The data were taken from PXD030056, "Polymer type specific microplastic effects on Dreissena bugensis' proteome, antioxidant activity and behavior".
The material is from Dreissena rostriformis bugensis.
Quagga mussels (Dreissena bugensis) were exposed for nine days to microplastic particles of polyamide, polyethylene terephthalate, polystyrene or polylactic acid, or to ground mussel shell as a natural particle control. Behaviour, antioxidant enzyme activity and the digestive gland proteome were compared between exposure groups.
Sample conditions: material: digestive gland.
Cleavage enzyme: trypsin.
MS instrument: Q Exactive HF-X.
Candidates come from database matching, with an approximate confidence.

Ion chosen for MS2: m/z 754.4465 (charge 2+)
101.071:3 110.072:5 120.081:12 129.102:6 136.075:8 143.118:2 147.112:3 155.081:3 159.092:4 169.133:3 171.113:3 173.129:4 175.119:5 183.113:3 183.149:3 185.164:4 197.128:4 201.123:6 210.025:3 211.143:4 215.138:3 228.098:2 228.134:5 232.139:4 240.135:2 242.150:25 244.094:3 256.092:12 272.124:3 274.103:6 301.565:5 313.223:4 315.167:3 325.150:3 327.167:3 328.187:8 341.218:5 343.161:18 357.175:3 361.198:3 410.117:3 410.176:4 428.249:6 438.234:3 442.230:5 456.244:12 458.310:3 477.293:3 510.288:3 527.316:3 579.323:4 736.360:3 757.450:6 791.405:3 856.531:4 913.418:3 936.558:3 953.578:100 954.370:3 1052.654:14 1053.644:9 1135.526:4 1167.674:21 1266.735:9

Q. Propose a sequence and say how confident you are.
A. GAIVDVPVGLELLGR - almost certain, 99%

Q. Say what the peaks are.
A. 101.07 is a2, 143.12 is int. GL-CO, 169.13 is int. VP-CO, 171.11 is int. GL, 175.12 is y1, 197.13 is int. VP, 232.14 is y2, 242.15 is b3, 313.22 is a4, 328.19 is int. IVD, 341.22 is b4, 428.25 is a5, 438.23 is b5-H2O, 456.24 is b5, 458.31 is y4, 477.29 is y9++, 757.45 is y7, 856.53 is y8, 936.56 is y9-NH3, 953.58 is y9, 1052.65 is y10, 1167.67 is y11, 1266.74 is y12

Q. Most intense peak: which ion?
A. The peak at m/z 953.578 is assigned to y9, which represents the last 9 residues (PVGLELLGR), charge 1+.

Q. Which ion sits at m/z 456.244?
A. m/z 456.244 = b5; the first 5 residues (GAIVD), charge 1+.

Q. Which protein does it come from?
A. ATPase F1/V1/A1 complex alpha/beta subunit N-terminal domain-containing protein (DPMN_112924, A0A9D4KHA9, Dreissena polymorpha), residues 31 to 45.